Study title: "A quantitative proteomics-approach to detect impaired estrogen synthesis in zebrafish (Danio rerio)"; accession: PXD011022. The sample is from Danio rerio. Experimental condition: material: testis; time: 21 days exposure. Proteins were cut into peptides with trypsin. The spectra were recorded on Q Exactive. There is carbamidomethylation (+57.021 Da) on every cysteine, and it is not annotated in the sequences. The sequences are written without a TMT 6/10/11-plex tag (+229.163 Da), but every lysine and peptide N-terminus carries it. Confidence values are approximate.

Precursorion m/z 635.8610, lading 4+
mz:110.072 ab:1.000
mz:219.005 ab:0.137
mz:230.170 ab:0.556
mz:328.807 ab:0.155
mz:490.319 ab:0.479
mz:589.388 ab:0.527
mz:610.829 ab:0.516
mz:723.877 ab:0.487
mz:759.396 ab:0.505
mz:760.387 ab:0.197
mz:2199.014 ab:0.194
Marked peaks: Imm-H 110.07, whole tag 230.17, y(4) 589.39, b(6)²⁺ 610.83, b(9)²⁺ 759.40, b(8)²⁺ 723.88, y(3) 490.32
Proposed sequence: KWDTCAPEAILHAVGGK
Estimated probability: 90%
Modified residues: only the fixed ones; Chemical formula: C106[13C]12H189N26[15N]3O30S; Precursor mass error: -1.6 ppm; Cleavages seen: 5 of 16; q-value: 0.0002; From protein: 3'(2'),5'-bisphosphate nucleotidase 1 isoform X1 (bpnt1, A0ACD6B7E4); Protein positions: 267-283; Observed mass: 2539.415 Da; Order taken from the database: K1-A6, P7-E8, I10-A13, G15-K17